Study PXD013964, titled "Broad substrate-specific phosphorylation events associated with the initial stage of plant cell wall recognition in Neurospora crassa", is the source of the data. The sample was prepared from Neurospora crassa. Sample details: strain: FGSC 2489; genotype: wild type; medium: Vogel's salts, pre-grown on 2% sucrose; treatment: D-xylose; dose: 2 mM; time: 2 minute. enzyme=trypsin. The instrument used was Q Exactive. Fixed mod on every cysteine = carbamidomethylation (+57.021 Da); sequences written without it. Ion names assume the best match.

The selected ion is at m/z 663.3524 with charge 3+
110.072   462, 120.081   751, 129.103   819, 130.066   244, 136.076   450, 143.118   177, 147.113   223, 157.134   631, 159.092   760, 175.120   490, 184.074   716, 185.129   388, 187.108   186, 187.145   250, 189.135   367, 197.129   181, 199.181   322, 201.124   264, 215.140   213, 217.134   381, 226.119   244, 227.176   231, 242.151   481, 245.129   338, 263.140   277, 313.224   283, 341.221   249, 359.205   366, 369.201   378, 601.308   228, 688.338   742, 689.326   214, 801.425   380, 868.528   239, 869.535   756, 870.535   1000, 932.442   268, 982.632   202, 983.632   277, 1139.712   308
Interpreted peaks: 175.120 = y1; 199.181 = a2; 227.176 = b2; 359.205 = y3; 601.308 = y5; 688.338 = y6; 801.425 = y7
Matches:
* LLGITCTLTDVLSNQPSR	90%
Elemental formula: C84H146N24O29S | Matched intensity: 18% | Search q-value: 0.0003 | Precursor neutral mass: 1987.035 Da | Order taken from the database: G3-V11, N14-Q15, P16-S17